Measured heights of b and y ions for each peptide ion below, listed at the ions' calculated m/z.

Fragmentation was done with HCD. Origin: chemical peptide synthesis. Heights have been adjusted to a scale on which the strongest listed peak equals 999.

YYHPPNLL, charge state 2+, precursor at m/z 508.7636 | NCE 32
- 132.102 (789) (y1+)
- 245.186 (689) (y2+)
- 327.134 (190) (b2+)
- 386.674 (120) (b6++)
- 443.216 (50) (b7++)
- 456.282 (30) (y4+)
- 464.193 (589) (b3+)
- 553.334 (260) (y5+)
- 561.246 (70) (b4+)
- 658.298 (40) (b5+)
- 772.341 (999) (b6+)
- 853.457 (40) (y7+)
- 885.425 (609) (b7+)

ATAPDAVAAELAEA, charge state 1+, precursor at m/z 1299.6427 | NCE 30
- 173.092 (68) (b2+)
- 219.098 (45) (y2+)
- 244.129 (295) (b3+)
- 290.135 (45) (y3+)
- 341.182 (136) (b4+)
- 403.219 (68) (y4+)
- 456.209 (159) (b5+)
- 527.246 (318) (b6+)
- 532.261 (45) (y5+)
- 603.298 (45) (y6+)
- 626.314 (726) (b7+)
- 697.352 (999) (b8+)
- 768.389 (477) (b9+)
- 773.404 (23) (y8+)
- 897.431 (590) (b10+)
- 1010.515 (340) (b11+)
- 1056.521 (23) (y11+)
- 1081.552 (114) (b12+)
- 1210.595 (45) (b13+)

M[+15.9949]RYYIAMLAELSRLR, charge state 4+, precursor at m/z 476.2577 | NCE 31
- 175.119 (70) (y1+)
- 288.203 (20) (y2+)
- 304.144 (10) (b2+)
- 315.639 (20) (b4++)
- 322.714 (50) (y5++)
- 372.181 (10) (b5++)
- 387.235 (40) (y6++)
- 407.699 (20) (b6++)
- 422.754 (380) (y7++)
- 467.207 (90) (b3+)
- 479.296 (659) (y8++)
- 531.336 (10) (y4+)
- 544.816 (689) (y9++)
- 580.334 (999) (y10++)
- 630.270 (480) (b4+)
- 636.876 (80) (y11++)
- 743.354 (170) (b5+)
- 814.392 (110) (b6+)
- 844.500 (20) (y7+)
- 945.432 (30) (b7+)

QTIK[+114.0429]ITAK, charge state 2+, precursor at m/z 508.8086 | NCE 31
- 147.113 (809) (y1+)
- 218.150 (679) (y2+)
- 230.114 (140) (b2+)
- 319.198 (999) (y3+)
- 343.198 (70) (b3+)
- 394.255 (200) (y6++)
- 432.282 (929) (y4+)
- 674.420 (919) (y5+)
- 787.504 (779) (y6+)
- 870.504 (80) (b7+)
- 888.551 (240) (y7+)

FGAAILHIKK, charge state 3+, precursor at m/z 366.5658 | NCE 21
- 147.113 (70) (y1+)
- 205.097 (140) (b2+)
- 263.179 (20) (y4++)
- 275.208 (30) (y2+)
- 276.134 (30) (b3+)
- 319.721 (20) (y5++)
- 347.171 (10) (b4+)
- 355.703 (10) (b7++)
- 376.263 (60) (y6++)
- 388.292 (40) (y3+)
- 411.782 (170) (y7++)
- 447.300 (300) (y8++)
- 460.255 (10) (b5+)
- 475.811 (999) (y9++)
- 525.351 (80) (y4+)
- 638.435 (110) (y5+)
- 751.519 (40) (y6+)
- 822.556 (40) (y7+)

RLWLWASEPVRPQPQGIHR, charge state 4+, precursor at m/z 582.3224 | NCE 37
- 175.119 (302) (y1+)
- 270.192 (23) (b2+)
- 354.201 (46) (y6++)
- 378.221 (70) (b5++)
- 456.272 (116) (b3+)
- 482.283 (116) (y4+)
- 569.356 (604) (b4+)
- 594.341 (70) (y10++)
- 610.342 (46) (y5+)
- 642.868 (999) (y11++)
- 686.366 (70) (y17+++)
- 707.395 (209) (y6+)
- 750.905 (511) (y13++)
- 755.435 (186) (b5+)
- 786.424 (395) (y14++)
- 810.444 (46) (b13++)
- 826.472 (116) (b6+)
- 879.463 (46) (y15++)
- 913.504 (70) (b7+)
- 932.506 (186) (y8+)

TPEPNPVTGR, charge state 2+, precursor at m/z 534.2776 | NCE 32
- 175.119 (20) (y1+)
- 199.108 (290) (b2+)
- 232.140 (40) (y2+)
- 265.158 (50) (y5++)
- 322.180 (20) (y6++)
- 328.150 (210) (b3+)
- 333.188 (80) (y3+)
- 370.706 (250) (y7++)
- 432.257 (30) (y4+)
- 435.227 (20) (y8++)
- 483.754 (130) (y9++)
- 529.309 (360) (y5+)
- 539.246 (20) (b5+)
- 643.352 (90) (y6+)
- 740.405 (999) (y7+)
- 869.448 (190) (y8+)
- 966.500 (20) (y9+)

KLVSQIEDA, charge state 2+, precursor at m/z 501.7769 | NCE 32
- 205.082 (999) (y2+)
- 242.186 (120) (b2+)
- 334.124 (70) (y3+)
- 341.255 (420) (b3+)
- 447.209 (40) (y4+)
- 556.345 (859) (b5+)
- 669.429 (669) (b6+)
- 798.472 (310) (b7+)
- 913.499 (220) (b8+)

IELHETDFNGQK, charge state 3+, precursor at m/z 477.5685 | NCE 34
- 147.113 (260) (y1+)
- 243.134 (180) (b2+)
- 247.142 (20) (b4++)
- 275.171 (50) (y2+)
- 297.156 (50) (y5++)
- 311.663 (10) (b5++)
- 332.193 (280) (y3+)
- 362.187 (250) (b6++)
- 419.701 (30) (b7++)
- 446.236 (260) (y4+)
- 493.277 (70) (b4+)
- 538.244 (999) (y9++)
- 593.304 (310) (y5+)
- 594.786 (160) (y10++)
- 622.320 (50) (b5+)
- 642.796 (20) (b11++)
- 659.307 (210) (y11++)
- 708.331 (190) (y6+)
- 723.367 (10) (b6+)
- 809.379 (410) (y7+)
- 838.394 (140) (b7+)
- 938.421 (509) (y8+)
- 985.463 (30) (b8+)
- 1075.480 (80) (y9+)

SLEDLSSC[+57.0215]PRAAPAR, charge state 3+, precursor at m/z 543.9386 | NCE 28
- 175.119 (20) (y1+)
- 201.123 (310) (b2+)
- 330.166 (30) (b3+)
- 369.722 (20) (y7++)
- 445.193 (40) (b4+)
- 449.737 (30) (y8++)
- 493.253 (120) (y9++)
- 536.769 (410) (y10++)
- 593.311 (250) (y11++)
- 650.825 (500) (y12++)
- 715.346 (999) (y13++)